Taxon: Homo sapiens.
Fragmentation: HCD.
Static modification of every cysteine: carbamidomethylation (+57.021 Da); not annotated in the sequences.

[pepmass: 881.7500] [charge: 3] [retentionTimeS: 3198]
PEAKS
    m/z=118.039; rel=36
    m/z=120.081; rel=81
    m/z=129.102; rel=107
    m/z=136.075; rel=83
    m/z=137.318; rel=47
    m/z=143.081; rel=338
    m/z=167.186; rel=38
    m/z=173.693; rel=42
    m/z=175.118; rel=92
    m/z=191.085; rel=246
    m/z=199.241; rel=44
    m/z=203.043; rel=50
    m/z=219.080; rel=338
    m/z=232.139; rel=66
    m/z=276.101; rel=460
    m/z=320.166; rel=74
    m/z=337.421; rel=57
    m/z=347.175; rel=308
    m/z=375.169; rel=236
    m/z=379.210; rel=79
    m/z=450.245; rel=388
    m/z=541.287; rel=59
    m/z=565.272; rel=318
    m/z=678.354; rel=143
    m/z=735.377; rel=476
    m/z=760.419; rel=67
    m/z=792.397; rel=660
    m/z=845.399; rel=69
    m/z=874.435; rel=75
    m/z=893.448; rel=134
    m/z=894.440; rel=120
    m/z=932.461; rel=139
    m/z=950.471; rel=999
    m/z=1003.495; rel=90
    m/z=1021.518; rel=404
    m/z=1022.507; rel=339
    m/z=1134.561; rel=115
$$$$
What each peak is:
175.118 y1
232.139 y2
379.210 y3
450.245 y4
565.272 y5
678.354 y6
735.377 y7
792.397 y8
893.448 y9
950.471 y10
219.080 b2
276.101 b3
375.169 b4
932.461 y10-H2O
1003.495 y11-H2O
191.085 a2
347.175 a4
120.081 imm. F
136.075 imm. Y
Candidates, best first:
1. SMGVYDIAFHQDGSLAGTGGLDAFGR at M+1 90%
Mods: none
Chemical formula: C115H172N32O38S
Intensity explained: 72%
Cleavages seen: 13 of 25
From protein: U4/U6 small nuclear ribonucleoprotein Prp4 (PRPF4, O43172)
Location: 365-390
Species: Homo sapiens
Precursor neutral mass: 2642.228 Da (M+1 peak)